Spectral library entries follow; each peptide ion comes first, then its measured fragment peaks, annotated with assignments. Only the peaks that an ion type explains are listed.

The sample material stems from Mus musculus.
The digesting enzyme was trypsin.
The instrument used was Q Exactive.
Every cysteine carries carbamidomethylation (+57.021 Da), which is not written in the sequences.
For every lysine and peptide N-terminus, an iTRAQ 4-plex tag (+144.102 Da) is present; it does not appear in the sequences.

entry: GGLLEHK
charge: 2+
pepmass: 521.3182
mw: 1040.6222
mz: [840.508, 751.425, 723.430, 670.402, 614.364, 586.368, 557.317, 539.306, 485.321, 457.327, 428.274, 410.264, 372.237, 344.241, 291.215, 267.108, 259.152, 231.157, 202.129, 174.135, 145.108, 110.071]
intensity: [89, 69, 55, 201, 509, 84, 184, 196, 380, 123, 767, 77, 775, 578, 999, 50, 247, 51, 83, 64, 427, 200]
ion: ["y6", "b6", "a6", "y4", "b5", "a5", "y3", "y3-H2O", "b4", "a4", "y2", "y2-H2O", "b3", "a3", "y1", "internal EH", "b2", "a2", "b1", "a1", "whole tag", "Imm-H"]
Probability correct: 99%

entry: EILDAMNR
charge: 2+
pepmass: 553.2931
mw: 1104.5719
mz: [832.435, 817.424, 815.401, 719.351, 702.318, 686.384, 615.347, 606.266, 589.241, 544.781, 544.289, 500.320, 491.239, 474.212, 472.325, 420.202, 413.239, 403.175, 387.236, 359.241, 342.201, 318.110, 300.155, 289.161, 274.152, 272.135, 246.157, 246.091, 229.118, 203.085, 175.119, 175.090, 158.092, 145.108, 112.087, 104.053]
intensity: [599, 31, 23, 392, 36, 247, 401, 296, 55, 37, 68, 118, 999, 74, 35, 42, 19, 58, 262, 76, 34, 27, 49, 41, 560, 191, 282, 23, 28, 19, 282, 18, 66, 208, 30, 43]
ion: ["y7", "b6", "y7-NH3", "y6", "y6-NH3", "b5", "b4", "y5", "y5-NH3", "p-NH3^2+", "p-H2O^2+", "b3", "y4", "y4-NH3", "a3", "y3", "internal ILDA", "y3-NH3", "b2", "a2", "internal ILD", "internal DAM", "internal LDA", "y2", "b1", "y2-NH3", "a1", "internal MN", "internal LD", "internal AM", "y1", "internal AM-CO", "y1-NH3", "whole tag", "Imm-R-NH3", "Imm-M"]
Probability correct: 99%

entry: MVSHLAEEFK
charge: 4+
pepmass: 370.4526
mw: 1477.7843
mz: [599.310, 581.299, 571.314, 549.316, 462.250, 456.741, 444.239, 438.283, 434.255, 432.239, 392.219, 375.218, 356.700, 347.224, 300.158, 291.215, 291.153, 276.150, 274.188, 259.092, 248.154, 241.082, 225.098, 201.087, 197.103, 185.128, 173.092, 157.134, 145.109, 120.081, 110.071, 102.055]
intensity: [342, 204, 227, 19, 301, 21, 233, 146, 33, 17, 100, 122, 171, 20, 460, 961, 57, 94, 19, 14, 29, 33, 17, 25, 21, 30, 16, 27, 100, 999, 249, 102]
ion: ["b4", "b4-H2O", "a4", "y3-H2O", "b3", "b7^2+", "b3-H2O", "y2", "a3", "y6-NH3^2+", "b6^2+", "b2", "b5^2+", "a2", "b4^2+", "y1", "b4-H2O^2+", "b1", "y1-NH3", "internal EE", "a1", "internal EE-H2O", "internal SH", "internal AE", "internal SH-CO", "internal LA", "internal AE-CO", "internal LA-CO", "whole tag", "Imm-F", "Imm-H", "Imm-E"]
Probability correct: 99%